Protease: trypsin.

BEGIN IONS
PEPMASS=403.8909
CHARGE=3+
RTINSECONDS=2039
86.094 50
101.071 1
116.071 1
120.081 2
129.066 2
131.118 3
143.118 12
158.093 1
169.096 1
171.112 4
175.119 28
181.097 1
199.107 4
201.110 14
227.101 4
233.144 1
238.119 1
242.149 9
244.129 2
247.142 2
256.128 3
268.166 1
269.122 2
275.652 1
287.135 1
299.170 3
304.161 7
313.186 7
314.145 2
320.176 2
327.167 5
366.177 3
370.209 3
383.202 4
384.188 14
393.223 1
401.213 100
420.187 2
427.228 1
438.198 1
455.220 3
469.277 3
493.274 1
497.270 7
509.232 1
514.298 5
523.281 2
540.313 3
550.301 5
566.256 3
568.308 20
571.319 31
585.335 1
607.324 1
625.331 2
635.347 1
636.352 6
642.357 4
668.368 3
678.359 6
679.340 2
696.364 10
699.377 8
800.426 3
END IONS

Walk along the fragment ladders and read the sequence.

Precursor (3+) at m/z 403.8909: neutral mass 1208.651 Da.

For the y series, read from the C-terminus and start from water plus a proton (19.018):
y1 175.119: +156.101 = R
y2 304.161: +129.042 = E
y3 401.213: +97.052 = P
y4 514.298: +113.085 = L/I
y5 571.319: +57.021 = G
y6 642.357: +71.038 = A
y7 699.377: +57.020 = G
y8 800.426: +101.049 = T
Last y ion to whole peptide (MH+): 409.23 = a gap that this step does not resolve

Take a proton (1.007) as the start and read the b series from the N-terminus:
b2 242.149: +241.142 = a gap that may be L/I + Q (this step gives no order)
b3 313.186: +71.037 = A
b? 568.308: +255.122 = a gap that this step does not resolve
b? 696.364: +128.056 = a gap that may be Q, or A + G (this step gives no order)

From b 313.186, y 800.426 and the neutral mass: 97.05 = P

The steps fix [241.142]APTGAGLPER, where a mass stands for residues that they leave open. Each L may be isoleucine.

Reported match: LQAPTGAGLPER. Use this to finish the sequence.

241.142: LQ, 241.143 by calculation
Whole peptide: calculated 1208.651 Da, measured 1208.651.

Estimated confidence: secure
Ions assigned: y(3) = 401.213, y(5) = 571.319, y(1) = 175.119, b(6) = 568.308, y(3)-NH3 = 384.188, y(3)^2+ = 201.110, GL-CO internal = 143.118, b(8) = 696.364, b(2) = 242.149, y(7) = 699.377, y(2) = 304.161, b(3) = 313.186, y(4)-NH3 = 497.270, b(8)-H2O = 678.359, y(4) = 514.298, b(6)-H2O = 550.301, APTG internal = 327.167, GL internal = 171.112, PT internal = 199.107, y(6) = 642.357, y(3)-H2O = 383.202, PE internal = 227.101, a(8) = 668.368, PTG internal = 256.128, y(8) = 800.426, a(6) = 540.313, GAGL internal = 299.170, y(6)-NH3 = 625.331, GA internal = 129.066, b(8)-NH3 = 679.340, b(5)-H2O = 493.274, Imm-Q = 101.071, PTG-H2O internal = 238.119, y(1)-NH3 = 158.093, PT-H2O internal = 181.097, y(2)-NH3 = 287.135, GLP internal = 268.166, AP internal = 169.096